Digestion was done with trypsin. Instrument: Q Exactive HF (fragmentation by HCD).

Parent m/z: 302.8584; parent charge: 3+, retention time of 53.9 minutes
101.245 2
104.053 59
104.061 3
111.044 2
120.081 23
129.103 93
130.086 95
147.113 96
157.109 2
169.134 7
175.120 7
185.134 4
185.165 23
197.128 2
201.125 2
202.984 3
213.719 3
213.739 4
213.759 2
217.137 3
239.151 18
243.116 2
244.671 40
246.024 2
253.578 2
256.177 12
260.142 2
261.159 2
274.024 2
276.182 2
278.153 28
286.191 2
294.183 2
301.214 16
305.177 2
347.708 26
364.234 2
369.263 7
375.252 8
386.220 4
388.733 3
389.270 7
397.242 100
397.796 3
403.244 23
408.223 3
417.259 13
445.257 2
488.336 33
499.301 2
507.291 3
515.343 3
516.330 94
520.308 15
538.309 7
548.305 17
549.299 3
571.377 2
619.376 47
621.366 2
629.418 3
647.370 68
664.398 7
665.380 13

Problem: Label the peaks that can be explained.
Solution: y(1) +K (147.113), y(2) +M (278.153), y(4) +FL (538.309), y(5) 2+ +R (347.708), y(6) 2+ +V (397.242), b(3) +LVR (369.263), b(3) 2+ (185.134), b(4) +F (516.330), b(5) +L (629.418), y(1)-H2O (129.103), y(1)-NH3 (130.086), y(2)-H2O (260.142), y(6)-NH3 2+ (388.733), b(4)-NH3 (499.301), a(2) (185.165), a(4) (488.336), internal VR (256.177), internal FL (261.159), internal VRF (403.244), internal RFL (417.259), internal RFLM (548.305), Imm-M (104.053), Imm-F (120.081)

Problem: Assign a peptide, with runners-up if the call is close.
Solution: LVRFLMK
Chance of being right: 99%

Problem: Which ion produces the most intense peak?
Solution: The peak at m/z 397.242 is the ion y(6) 2+, which here means the last 6 residues (VRFLMK), charge 2+.